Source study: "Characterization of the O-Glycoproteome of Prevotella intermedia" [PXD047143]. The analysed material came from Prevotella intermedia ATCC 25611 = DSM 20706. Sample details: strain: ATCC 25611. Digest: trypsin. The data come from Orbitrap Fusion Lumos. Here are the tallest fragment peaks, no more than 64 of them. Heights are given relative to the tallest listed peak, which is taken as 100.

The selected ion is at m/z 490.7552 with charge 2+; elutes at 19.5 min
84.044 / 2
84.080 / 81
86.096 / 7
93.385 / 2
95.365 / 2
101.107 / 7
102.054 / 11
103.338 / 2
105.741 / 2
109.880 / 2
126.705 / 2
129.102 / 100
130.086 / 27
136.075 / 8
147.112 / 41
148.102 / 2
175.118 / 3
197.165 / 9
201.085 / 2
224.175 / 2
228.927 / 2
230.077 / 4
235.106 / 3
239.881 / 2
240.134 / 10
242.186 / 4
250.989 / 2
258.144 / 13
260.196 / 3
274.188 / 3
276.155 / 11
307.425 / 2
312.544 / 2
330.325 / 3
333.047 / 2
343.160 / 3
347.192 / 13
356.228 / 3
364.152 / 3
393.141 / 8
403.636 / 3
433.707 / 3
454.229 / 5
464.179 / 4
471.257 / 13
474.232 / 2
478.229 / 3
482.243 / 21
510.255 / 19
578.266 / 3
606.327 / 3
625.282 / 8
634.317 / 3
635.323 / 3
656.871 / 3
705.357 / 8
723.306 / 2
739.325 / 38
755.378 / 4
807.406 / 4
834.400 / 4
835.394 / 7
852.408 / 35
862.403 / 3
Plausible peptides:
  KLNDYAEK (99%)
Modifications: none | Molecular formula: C43H69N11O15 | Calculated mass: 979.4975 Da | Intensity explained: 84% | Cleavages seen: 7 of 7 | Neutral mass: 979.496 Da
Peak assignments:
84.044  imm. E-H2O
84.080  imm. K-NH3
86.096  imm. L/I
101.107  a1
102.054  imm. E
129.102  y1-H2O
130.086  y1-NH3
136.075  imm. Y
147.112  y1
201.085  int. AE
224.175  b2-H2O
230.077  int. ND
235.106  int. YA
242.186  b2
258.144  y2-H2O
276.155  y2
343.160  int. LND
347.192  y3
356.228  b3
364.152  int. YAE
393.141  int. NDY
454.229  b4-NH3
464.179  int. NDYA
471.257  b4
482.243  p-NH3²⁺
510.255  y4
606.327  a5
625.282  y5
634.317  b5
705.357  b6
739.325  y6
834.400  b7
852.408  y7